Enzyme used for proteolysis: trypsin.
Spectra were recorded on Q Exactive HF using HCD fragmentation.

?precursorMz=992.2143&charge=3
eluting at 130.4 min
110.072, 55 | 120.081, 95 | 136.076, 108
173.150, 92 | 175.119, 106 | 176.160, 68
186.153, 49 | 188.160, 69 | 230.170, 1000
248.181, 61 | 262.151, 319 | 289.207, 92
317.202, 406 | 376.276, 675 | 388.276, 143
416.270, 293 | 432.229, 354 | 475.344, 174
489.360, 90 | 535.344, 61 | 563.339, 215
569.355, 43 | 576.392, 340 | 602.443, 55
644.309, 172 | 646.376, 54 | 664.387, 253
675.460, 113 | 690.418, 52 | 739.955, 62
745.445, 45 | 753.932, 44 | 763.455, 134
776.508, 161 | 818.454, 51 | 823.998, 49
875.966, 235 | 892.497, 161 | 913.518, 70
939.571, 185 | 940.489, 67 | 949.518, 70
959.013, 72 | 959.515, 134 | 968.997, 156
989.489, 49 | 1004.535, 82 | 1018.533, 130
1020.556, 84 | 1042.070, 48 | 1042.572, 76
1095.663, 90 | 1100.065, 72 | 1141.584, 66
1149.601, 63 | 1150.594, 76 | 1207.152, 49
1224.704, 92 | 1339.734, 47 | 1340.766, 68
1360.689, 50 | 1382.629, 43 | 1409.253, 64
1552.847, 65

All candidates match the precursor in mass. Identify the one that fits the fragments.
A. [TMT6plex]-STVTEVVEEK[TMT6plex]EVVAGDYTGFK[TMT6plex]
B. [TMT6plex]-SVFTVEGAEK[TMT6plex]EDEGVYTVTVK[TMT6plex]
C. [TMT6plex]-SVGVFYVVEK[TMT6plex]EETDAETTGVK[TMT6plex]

The answer is [TMT6plex]-SVFTVEGAEK[TMT6plex]EDEGVYTVTVK[TMT6plex], option B.

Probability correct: 0.99
Matched peaks:
376.276  y1 +K[TMT6plex]
475.344  y2 +V
576.392  y3 +T
675.460  y4 +V
776.508  y5 +T
939.571  y6 +Y
1095.663  y8 +GV
1224.704  y9 +E
1339.734  y10 +D
913.518  y12^2 +K[TMT6plex]E
1042.070  y15^2 +GAE
317.202  b1 +[TMT6plex]-S
416.270  b2 +V
563.339  b3 +F
664.387  b4 +T
763.455  b5 +V
892.497  b6 +E
949.518  b7 +G
1020.556  b8 +A
1149.601  b9 +E
753.932  b10^2 +K[TMT6plex]
818.454  b11^2 +E
875.966  b12^2 +D
940.489  b13^2 +E
968.997  b14^2 +G
1018.533  b15^2 +V
1100.065  b16^2 +Y
1150.594  b17^2 +T
646.376  b4-18
745.445  b5-18
1141.584  b17-18^2
289.207  a1
388.276  a2
535.344  a3
120.081  imm. F
136.076  imm. Y
230.170  tag ion
1042.572  y15^2 isotope
Looks chimeric with: [TMT6plex]-SDPDGYEFLEILK[TMT6plex] (2+), giving b2 432.229, y2 489.360, y3 602.443, b4 644.309, y9 1340.766, b10 1382.629, y11 1552.847